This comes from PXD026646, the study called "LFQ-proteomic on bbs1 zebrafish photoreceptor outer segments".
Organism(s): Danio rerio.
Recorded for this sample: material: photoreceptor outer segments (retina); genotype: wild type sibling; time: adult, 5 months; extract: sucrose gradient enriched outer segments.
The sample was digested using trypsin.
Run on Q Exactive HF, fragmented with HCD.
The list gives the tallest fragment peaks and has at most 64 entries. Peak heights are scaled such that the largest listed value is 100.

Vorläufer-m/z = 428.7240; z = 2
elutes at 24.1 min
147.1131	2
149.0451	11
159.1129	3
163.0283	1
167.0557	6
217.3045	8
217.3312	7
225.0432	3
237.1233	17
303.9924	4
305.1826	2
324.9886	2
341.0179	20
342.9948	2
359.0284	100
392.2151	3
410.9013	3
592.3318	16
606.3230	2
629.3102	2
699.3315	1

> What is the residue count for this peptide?
The peptide is 8 residues long.

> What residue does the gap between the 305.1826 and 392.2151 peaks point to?
The interval measures 87.0325 and matches serine (S), residue mass 87.0320.

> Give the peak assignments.
147.1131: y1 +K; 305.1826: y3 +GT; 392.2151: y4 +S; 592.3318: y6 +SI; 237.1233: a2

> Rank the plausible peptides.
{"TYSISGTK": "98%"}

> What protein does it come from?
Glutaryl-CoA dehydrogenase, mitochondrial (gcdha, Q6P3I8), residues 206 to 213.

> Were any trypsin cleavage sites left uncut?
Missed cleavages: none.

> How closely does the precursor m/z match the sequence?
Error in ppm: -0.4 (calculated m/z 428.7242).

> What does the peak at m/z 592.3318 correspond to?
What appears at m/z 592.3318 is y6, namely the last 6 residues (SISGTK), charge 1+.